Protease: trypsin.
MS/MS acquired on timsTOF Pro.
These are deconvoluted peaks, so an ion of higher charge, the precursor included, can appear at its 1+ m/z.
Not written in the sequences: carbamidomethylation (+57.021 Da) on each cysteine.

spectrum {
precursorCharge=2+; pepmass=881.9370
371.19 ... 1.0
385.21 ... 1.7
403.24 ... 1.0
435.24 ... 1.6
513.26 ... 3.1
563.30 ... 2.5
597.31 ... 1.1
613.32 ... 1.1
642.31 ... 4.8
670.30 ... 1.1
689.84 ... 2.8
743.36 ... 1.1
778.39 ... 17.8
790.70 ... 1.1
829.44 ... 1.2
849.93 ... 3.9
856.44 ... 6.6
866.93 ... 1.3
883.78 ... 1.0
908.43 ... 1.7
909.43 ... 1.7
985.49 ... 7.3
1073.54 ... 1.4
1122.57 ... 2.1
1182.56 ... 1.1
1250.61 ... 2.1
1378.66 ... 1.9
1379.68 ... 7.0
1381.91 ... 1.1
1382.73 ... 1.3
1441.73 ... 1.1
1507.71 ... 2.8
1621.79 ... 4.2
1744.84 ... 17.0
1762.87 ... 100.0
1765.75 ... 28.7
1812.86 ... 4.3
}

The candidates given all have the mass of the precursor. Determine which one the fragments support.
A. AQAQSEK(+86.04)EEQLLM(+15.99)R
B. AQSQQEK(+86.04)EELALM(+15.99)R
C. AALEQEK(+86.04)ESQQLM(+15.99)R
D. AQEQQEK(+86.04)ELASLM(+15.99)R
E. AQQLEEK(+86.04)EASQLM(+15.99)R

AALEQEK(+86.04)ESQQLM(+15.99)R, candidate C. Per candidate, the matched b and y ions number 2 for A, 2 for B, 13 for C, 2 for D and 3 for E.

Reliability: 90%
Labelled peaks:
mz,ion
371.19,int LEQ
385.21,b4+
435.24,y3+
513.26,b5+
563.30,y4+
642.31,b6+
689.84,y10++
778.39,y6+
849.93,precursor-CH4SO++
856.44,b7+
985.49,b8+
1182.56,b10-H2O+
1250.61,y9+
1378.66,y10+
1441.73,b12+
1507.71,y11+
1762.87,precursor+